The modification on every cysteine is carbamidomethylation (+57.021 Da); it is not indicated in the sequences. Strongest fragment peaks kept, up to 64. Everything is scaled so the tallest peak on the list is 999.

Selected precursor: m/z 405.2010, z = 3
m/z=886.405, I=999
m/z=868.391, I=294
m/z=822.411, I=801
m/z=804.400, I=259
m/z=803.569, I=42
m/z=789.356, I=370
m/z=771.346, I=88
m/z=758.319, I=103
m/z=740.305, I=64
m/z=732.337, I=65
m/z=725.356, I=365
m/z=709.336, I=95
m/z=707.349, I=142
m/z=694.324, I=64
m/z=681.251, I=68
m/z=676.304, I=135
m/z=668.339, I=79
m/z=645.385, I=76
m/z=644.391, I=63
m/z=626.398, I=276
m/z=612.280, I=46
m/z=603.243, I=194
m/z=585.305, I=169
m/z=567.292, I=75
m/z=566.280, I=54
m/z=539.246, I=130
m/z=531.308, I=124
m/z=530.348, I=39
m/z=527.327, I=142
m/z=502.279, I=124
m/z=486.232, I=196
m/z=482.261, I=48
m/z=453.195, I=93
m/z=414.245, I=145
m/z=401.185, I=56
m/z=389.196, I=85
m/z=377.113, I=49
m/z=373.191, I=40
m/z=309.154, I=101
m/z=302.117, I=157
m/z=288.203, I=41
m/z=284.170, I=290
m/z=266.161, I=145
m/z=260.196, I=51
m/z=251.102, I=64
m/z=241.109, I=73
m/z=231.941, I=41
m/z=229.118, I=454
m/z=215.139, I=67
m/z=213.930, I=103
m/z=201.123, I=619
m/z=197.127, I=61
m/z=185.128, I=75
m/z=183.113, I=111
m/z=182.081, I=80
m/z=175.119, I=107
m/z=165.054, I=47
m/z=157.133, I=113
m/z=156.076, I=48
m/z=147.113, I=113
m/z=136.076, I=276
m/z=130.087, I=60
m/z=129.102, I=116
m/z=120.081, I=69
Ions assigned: 147.113 y1, 284.170 y2, 486.232 y4, 585.305 y5, 732.337 y6, 789.356 y7, 886.405 y8, 229.118 b2, 482.261 b5, 129.102 y1-H2O, 130.087 y1-NH3, 266.161 y2-H2O, 567.292 y5-H2O, 668.339 y6-CH4SO, 725.356 y7-CH4SO, 771.346 y7-H2O, 822.411 y8-CH4SO, 868.391 y8-H2O, 201.123 a2, 302.117 internal-PGM[Oxidation], 401.185 internal-VPGM[Oxidation], 603.243 internal-PGM[Oxidation]VSD
Ranked matches:
1) VEVPGM[Oxidation]VSDHK (prob. 99%)
Chemical formula: C51H84N14O18S
Mass error: +0.2 ppm
Share of listed intensity explained: 59%
Cleavages seen: 8 of 10
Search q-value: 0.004
Observed mass: 1212.581 Da
Stretches of unproven order: V1-E2, S8-D9

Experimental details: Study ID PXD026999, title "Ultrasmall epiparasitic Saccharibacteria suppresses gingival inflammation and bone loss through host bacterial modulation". Organism of origin: Schaalia odontolytica. The sample: material: cell wall; medium: brain heart infusion (BHI) broth; time: 24 h growth; extract: mutanolysin-released cell wall proteins. Protein digestion was performed with trypsin. The instrument used was Orbitrap Fusion.